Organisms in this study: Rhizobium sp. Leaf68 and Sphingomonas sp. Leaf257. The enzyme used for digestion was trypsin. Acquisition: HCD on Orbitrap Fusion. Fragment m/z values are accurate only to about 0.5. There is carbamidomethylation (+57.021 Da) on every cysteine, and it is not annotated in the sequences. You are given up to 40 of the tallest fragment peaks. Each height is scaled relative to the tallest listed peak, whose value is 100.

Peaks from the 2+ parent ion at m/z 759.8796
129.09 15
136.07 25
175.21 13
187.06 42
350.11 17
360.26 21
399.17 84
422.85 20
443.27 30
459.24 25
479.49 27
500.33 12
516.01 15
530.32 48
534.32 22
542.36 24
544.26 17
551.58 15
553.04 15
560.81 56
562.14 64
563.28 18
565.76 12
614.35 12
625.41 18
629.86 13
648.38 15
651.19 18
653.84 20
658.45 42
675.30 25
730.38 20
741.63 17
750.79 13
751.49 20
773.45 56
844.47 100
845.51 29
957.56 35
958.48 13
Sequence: (-17.03)-QTGEYLADKAVNAR (confidence 99%)
Modifications: cyclisation to pyroglutamate on the N-terminus; Elemental formula: C65H103N19O23; Theoretical neutral mass: 1517.7474 Da; Share of listed intensity explained: 72%; Bond coverage: 11 of 13; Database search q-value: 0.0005; Precursor neutral mass: 1517.745 Da; Residues the ladder does not order: Q1-T2, N12-A13
Fragment ions: immonium Y 136.07, y1 175.21, y3 360.26, b4 399.17, y8++ 422.85, y4 459.24, y9++ 479.49, y5 530.32, a5 534.32, b5-H2O 544.26, y10++ 560.81, b5 562.14, b5 isotope 563.28, y11++ 625.41, y12++ 653.84, y6 658.45, b6 675.30, precursor-H2O++ 750.79, y7 773.45, y8 844.47, y8 isotope 845.51, y9 957.56, y9 isotope 958.48